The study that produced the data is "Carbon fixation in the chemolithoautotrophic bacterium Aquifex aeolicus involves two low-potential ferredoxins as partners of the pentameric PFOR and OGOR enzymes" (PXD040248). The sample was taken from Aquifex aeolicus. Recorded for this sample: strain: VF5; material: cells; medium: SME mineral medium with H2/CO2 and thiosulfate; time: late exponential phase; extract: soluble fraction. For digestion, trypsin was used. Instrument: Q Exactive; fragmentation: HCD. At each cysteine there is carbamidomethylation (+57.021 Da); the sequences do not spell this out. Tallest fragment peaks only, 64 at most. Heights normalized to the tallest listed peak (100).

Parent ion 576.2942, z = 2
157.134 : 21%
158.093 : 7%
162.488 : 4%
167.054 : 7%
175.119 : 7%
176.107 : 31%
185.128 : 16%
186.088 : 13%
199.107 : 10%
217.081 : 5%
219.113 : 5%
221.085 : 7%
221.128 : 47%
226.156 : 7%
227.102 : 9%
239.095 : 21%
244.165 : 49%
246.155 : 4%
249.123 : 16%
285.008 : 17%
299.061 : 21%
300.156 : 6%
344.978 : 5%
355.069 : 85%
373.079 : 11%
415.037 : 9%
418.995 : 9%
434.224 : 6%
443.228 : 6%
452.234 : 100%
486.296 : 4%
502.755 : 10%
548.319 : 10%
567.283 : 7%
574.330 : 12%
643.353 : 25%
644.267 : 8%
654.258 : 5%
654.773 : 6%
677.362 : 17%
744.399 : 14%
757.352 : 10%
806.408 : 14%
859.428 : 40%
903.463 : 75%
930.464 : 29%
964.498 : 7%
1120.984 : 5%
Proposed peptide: FTPEECKLK, probability 98%
Monoisotopic mass: 1150.5692 Da; Explained intensity: 37%; Backbone bonds with an ion: 5 of 8; From protein: DNA-directed RNA polymerase subunit beta (rpoB, O67762); Protein positions: 112-120; Protein's organism: Aquifex aeolicus
Explained peaks:
157.134 : 21% <none>
158.093 : 7% <none>
162.488 : 4% <none>
167.054 : 7% <none>
175.119 : 7% <none>
176.107 : 31% <none>
185.128 : 16% <none>
186.088 : 13% <none>
199.107 : 10% <none>
217.081 : 5% <none>
219.113 : 5% <none>
221.085 : 7% <none>
221.128 : 47% <a2>
226.156 : 7% <none>
227.102 : 9% <none>
239.095 : 21% <none>
244.165 : 49% <none>
246.155 : 4% <none>
249.123 : 16% <b2>
285.008 : 17% <none>
299.061 : 21% <none>
300.156 : 6% <none>
344.978 : 5% <none>
355.069 : 85% <none>
373.079 : 11% <none>
415.037 : 9% <none>
418.995 : 9% <none>
434.224 : 6% <none>
443.228 : 6% <y7-H2O(2+)>
452.234 : 100% <y7(2+)>
486.296 : 4% <none>
502.755 : 10% <y8(2+)>
548.319 : 10% <y4>
567.283 : 7% <prec-H2O(2+)>
574.330 : 12% <none>
643.353 : 25% <none>
644.267 : 8% <internal PEECK>
654.258 : 5% <none>
654.773 : 6% <none>
677.362 : 17% <y5>
744.399 : 14% <none>
757.352 : 10% <internal PEECKL>
806.408 : 14% <y6>
859.428 : 40% <none>
903.463 : 75% <y7>
930.464 : 29% <none>
964.498 : 7% <none>
1120.984 : 5% <none>